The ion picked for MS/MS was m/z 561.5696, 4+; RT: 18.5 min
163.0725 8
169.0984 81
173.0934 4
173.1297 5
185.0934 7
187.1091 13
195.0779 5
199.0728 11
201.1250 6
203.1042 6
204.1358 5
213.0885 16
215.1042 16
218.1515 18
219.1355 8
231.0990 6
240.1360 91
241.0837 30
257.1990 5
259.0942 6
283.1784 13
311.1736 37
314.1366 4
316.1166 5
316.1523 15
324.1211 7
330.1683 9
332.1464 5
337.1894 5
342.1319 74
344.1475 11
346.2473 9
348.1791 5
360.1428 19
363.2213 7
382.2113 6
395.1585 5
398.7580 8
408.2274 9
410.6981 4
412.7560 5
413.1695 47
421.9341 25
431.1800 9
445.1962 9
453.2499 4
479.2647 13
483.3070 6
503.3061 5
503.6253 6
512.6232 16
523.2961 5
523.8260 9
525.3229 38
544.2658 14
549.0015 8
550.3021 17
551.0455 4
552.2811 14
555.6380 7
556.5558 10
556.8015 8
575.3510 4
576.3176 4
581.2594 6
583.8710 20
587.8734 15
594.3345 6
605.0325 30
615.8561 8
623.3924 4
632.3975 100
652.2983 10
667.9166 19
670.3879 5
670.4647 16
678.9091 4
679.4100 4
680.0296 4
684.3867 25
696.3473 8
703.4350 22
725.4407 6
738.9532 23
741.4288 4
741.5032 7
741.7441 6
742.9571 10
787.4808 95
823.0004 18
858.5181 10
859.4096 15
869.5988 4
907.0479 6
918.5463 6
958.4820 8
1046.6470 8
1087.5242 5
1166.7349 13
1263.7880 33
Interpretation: [Acetyl]-SETAPAAPAAAPPAEKAPVKKKA
Confidence in the match: secure
Molecular formula: C100H167N27O31
Monoisotopic mass: 2242.2321 Da
Explained intensity: 67%
Backbone bonds with an ion: 16 of 22
Protein's organism: Homo sapiens
Observed mass: 2242.249 Da
Order not fixed by the main ion series: S1-E2, P13-E15, P18-K20, K22-A23
Identified fragments: 169.10 = internal AP, 173.09 = internal TA, 201.13 = y2-NH3, 218.15 = y2, 231.10 = a2, 240.14 = internal APA, 241.08 = b2-H2O, 257.20 = internal KK, 259.09 = b2, 311.17 = internal APAA, 332.15 = a3, 337.19 = internal PAAP, 342.13 = b3-H2O, 346.25 = y3, 360.14 = b3, 408.23 = internal PAAPA, 413.17 = b4-H2O, 421.93 = y12^3+, 431.18 = b4, 479.26 = internal PAAPAA, 525.32 = y16^3+, 549.00 = y17^3+, 581.26 = b6-H2O, 583.87 = y11^2+, 605.03 = y19^3+, 623.39 = y12-H2O^2+, 632.40 = y12^2+, 652.30 = b7-H2O, 667.92 = y13^2+, 670.46 = y6, 703.44 = y14^2+, 738.95 = y15^2+, 741.50 = y7, 787.48 = y16^2+, 823.00 = y17^2+, 858.52 = y18^2+, 869.60 = y8, 907.05 = y19^2+, 1166.73 = y11, 1263.79 = y12

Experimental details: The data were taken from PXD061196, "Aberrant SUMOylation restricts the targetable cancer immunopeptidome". The sample is from Homo sapiens. Cells lysed in 1% CHAPS; HLA-A/B/C complexes immunopurified with W6/32 antibody, peptides eluted with 1% TFA, C18 desalted; nano-LC-MS/MS data-dependent acquisition on Orbitrap, unspecific Byonic search with netMHCpan binding assignment. Recorded for this sample: strain: Karpas-1106P; material: cells (cell line); health: primary mediastinal large B-cell lymphoma; extract: HLA class-I bound peptides (W6/32 immunopurification). Peptides analyzed as is, no protease digest. Instrument = Q Exactive; fragmentation = HCD.